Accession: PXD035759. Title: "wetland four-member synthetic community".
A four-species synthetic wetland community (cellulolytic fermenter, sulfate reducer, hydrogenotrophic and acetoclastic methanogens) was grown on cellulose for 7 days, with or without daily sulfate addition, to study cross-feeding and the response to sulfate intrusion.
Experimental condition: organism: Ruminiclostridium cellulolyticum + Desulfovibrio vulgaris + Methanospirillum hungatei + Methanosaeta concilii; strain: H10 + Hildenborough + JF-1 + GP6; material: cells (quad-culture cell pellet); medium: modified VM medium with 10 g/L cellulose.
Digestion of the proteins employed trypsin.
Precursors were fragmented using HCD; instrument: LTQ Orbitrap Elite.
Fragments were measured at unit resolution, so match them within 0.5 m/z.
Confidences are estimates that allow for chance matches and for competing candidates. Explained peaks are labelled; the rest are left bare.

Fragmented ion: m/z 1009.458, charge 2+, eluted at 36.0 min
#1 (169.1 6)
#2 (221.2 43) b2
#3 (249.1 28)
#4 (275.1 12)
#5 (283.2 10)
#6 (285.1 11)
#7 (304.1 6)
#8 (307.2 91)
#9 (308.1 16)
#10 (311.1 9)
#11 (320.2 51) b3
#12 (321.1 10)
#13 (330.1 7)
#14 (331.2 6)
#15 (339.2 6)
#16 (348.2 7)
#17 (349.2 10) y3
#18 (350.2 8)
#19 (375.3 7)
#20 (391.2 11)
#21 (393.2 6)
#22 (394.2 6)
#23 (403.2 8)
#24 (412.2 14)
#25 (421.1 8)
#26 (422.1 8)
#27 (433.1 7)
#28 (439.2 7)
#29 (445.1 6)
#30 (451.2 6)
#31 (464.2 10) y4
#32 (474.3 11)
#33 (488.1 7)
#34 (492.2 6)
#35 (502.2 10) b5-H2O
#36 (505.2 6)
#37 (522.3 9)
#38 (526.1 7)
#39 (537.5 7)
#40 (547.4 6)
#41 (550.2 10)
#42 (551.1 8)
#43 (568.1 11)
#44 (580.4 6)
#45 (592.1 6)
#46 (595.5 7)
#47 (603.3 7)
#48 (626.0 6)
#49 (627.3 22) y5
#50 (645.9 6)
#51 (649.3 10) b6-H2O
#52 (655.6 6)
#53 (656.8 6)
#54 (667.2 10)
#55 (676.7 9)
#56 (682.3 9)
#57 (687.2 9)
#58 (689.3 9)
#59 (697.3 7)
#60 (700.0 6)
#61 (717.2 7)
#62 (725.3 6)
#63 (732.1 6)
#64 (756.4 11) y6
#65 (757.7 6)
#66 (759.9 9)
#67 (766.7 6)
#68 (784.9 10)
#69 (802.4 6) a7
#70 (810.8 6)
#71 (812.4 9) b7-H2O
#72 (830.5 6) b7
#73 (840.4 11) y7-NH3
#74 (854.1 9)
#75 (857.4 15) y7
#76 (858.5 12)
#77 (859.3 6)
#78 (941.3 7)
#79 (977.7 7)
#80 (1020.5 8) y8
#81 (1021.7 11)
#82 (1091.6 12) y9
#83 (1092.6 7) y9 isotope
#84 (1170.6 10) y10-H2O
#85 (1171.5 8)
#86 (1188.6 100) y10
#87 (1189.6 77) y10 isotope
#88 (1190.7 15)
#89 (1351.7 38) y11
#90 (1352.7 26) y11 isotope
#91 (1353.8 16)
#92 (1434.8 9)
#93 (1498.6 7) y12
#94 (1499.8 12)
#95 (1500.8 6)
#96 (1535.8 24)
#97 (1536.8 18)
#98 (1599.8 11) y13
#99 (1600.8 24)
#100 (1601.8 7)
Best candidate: YGVVTM(+15.99)YPAYTEYDTTK, 0.99
Modifications: oxidation on M6 | Chemical formula: C92H132N18O31S | Calculated monoisotopic mass: 2016.9027 Da | Explained intensity: 40% | Backbone bonds with an ion: 13 of 16 | Residues whose order the peaks leave open: Y1-G2, T15-K17